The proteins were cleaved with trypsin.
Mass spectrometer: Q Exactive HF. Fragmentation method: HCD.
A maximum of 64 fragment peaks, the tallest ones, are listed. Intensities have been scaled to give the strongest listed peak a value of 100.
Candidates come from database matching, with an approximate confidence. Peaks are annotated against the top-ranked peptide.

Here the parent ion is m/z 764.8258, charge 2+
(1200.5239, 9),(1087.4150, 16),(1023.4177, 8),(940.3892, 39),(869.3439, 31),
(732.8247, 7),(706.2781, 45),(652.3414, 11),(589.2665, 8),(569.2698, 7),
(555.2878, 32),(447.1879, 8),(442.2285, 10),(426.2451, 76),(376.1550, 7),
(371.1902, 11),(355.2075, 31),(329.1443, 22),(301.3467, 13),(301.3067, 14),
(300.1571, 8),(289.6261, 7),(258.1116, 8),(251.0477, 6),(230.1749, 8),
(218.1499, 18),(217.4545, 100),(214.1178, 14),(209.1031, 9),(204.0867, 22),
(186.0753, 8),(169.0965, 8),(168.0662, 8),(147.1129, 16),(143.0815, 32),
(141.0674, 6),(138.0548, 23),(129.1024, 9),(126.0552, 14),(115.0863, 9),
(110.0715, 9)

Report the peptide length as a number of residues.
Peptide length = 14 residues.

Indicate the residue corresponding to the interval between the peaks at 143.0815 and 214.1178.
A gap of 71.0363 fits alanine (A), residue mass 71.0371.

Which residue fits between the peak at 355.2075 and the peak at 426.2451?
The residue mass of alanine (A) is 71.0371, which matches the gap of 71.0376.

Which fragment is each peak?
147.1129 -> y(1) +K | 218.1499 -> y(2) +A | 355.2075 -> y(3) +H | 426.2451 -> y(4) +A | 555.2878 -> y(5) +E | 706.2781 -> y(6) +C(triox) | 869.3439 -> y(7) +Y | 940.3892 -> y(8) +A | 1087.4150 -> y(9) +M(ox) | 143.0815 -> b(2) +AA | 214.1178 -> b(3) +A | 329.1443 -> b(4) +D | 442.2285 -> b(5) +L | 589.2665 -> b(6) +M(ox) | 129.1024 -> y(1)-H2O | 1023.4177 -> y(9)-CH4SO | 115.0863 -> a(2) | 732.8247 -> prec-CH4SO 2+ | 209.1031 -> int(AH) | 300.1571 -> int(ADL) | 371.1902 -> int(AADL) | 376.1550 -> int(DLM(ox)) | 447.1879 -> int(ADLM(ox)) | 110.0715 -> imm H

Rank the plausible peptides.
AAADLM(ox)AYC(triox)EAHAK (confidence 90%)

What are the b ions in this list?
b2, b3, b4, b5 and b6.

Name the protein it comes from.
Guanine nucleotide-binding protein G(I)/G(S)/G(O) subunit gamma-2 (Gng2, P63213), residues 33 to 46.

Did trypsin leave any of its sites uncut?
Missed sites: 0.

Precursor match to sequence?
Theoretical m/z = 764.8240, thus error = +2.4 ppm.